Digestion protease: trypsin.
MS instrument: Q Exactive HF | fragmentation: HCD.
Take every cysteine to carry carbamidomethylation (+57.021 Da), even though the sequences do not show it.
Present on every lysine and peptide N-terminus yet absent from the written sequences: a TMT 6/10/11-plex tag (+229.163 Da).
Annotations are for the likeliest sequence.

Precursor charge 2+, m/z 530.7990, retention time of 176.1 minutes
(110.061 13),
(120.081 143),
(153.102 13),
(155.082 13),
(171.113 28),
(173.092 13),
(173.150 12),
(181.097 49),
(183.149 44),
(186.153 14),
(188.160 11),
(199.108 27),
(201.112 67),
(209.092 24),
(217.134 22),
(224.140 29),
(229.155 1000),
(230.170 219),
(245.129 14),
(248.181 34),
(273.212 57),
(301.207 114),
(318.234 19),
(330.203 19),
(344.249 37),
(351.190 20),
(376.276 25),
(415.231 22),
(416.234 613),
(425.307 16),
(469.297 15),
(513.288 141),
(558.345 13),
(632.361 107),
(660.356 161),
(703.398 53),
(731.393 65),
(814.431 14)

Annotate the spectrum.
229.155 (y2+), 330.203 (y3+), 301.207 (b1+), 416.234 (b2+), 513.288 (b3+), 660.356 (b4+), 731.393 (b5+), 814.431 (b6-H2O+), 273.212 (a1+), 632.361 (a4+), 703.398 (a5+), 155.082 (int. AT-H2O), 171.113 (int. TP-CO), 173.092 (int. AT), 181.097 (int. TP-H2O), 199.108 (int. TP), 217.134 (int. PF-CO), 245.129 (int. PF), 120.081 (imm(F)), 230.170 (tag ion)

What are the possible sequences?
ADPFATPL, 99%

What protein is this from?
Cytochrome b6-f complex subunit 4 (petD, Q4G3F7), residues 66 to 73.

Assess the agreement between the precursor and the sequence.
The error is +2.9 ppm, given a calculated m/z of 530.7975.

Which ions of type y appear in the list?
y2 and y3.